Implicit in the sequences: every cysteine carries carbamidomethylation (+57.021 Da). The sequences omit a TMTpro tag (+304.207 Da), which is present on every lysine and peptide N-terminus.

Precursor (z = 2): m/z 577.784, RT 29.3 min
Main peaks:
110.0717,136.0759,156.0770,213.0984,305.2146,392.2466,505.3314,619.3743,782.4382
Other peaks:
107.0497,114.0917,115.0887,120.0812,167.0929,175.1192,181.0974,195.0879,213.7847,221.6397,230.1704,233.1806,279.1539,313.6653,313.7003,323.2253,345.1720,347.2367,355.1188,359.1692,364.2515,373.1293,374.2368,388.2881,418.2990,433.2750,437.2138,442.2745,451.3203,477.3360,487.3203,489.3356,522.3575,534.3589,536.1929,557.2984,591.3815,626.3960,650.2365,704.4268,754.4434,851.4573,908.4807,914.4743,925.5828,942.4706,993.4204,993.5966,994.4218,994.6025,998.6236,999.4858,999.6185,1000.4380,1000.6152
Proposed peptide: SLNYCGH
Assignment confidence: 99%
Runners-up: -
Mods: only the fixed ones
Elemental formula: C43[13C]7H76N12[15N]2O15S
Monoisotopic mass: 1153.5511 Da
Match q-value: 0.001
Protein match: Ubiquitin carboxyl-terminal hydrolase 7 (USP7, Q93009)
Location: 698-704
Taxon: Homo sapiens
Peptide ends: one end was not made by the enzyme
Peak annotations:
110.0717 → immonium H
136.0759 → immonium Y
156.0770 → y1
195.0879 → y2-H2O
213.0984 → y2
305.2146 → tag ion
355.1188 → y3-H2O
364.2515 → a1
373.1293 → y3
392.2466 → b1
477.3360 → a2
487.3203 → b2-H2O
505.3314 → b2
536.1929 → y4
591.3815 → a3
619.3743 → b3
650.2365 → y5
754.4434 → a4
782.4382 → b4
914.4743 → a5
942.4706 → b5
999.4858 → b6

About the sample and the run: The biological source of the sample is Homo sapiens. The sample: material: cells; health: childhood B cell precursor acute lymphoblastic leukemia; extract: soluble protein after heat treatment; fraction: 55. Cleavage enzyme: trypsin. The instrument in this experiment was Q Exactive HF; ions were fragmented by HCD.